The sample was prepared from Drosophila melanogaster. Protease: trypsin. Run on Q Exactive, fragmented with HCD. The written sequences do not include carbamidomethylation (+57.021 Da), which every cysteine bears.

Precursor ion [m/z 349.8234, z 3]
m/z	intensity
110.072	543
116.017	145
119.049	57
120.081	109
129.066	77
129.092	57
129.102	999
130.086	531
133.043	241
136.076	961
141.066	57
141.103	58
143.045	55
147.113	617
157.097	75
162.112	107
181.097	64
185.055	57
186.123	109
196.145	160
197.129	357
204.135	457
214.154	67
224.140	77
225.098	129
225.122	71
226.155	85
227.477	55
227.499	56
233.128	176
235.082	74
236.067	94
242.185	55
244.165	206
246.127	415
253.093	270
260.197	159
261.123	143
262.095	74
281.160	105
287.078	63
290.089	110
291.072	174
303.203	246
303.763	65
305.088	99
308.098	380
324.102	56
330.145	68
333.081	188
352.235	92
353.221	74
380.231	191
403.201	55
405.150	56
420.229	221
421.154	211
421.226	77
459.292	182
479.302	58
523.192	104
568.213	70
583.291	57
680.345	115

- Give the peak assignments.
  [(110.07, "H immonium"), (129.10, "y_1-18"), (130.09, "y_1-17"), (133.04, "C(cam) immonium"), (136.08, "Y immonium"), (147.11, "y_1"), (242.19, "y_2-18"), (260.20, "y_2"), (403.20, "y_3-17"), (420.23, "y_3"), (421.15, "int PYC"), (583.29, "y_4"), (680.35, "y_5")]

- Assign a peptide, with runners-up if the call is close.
  DDHPYCIK (high, 95%)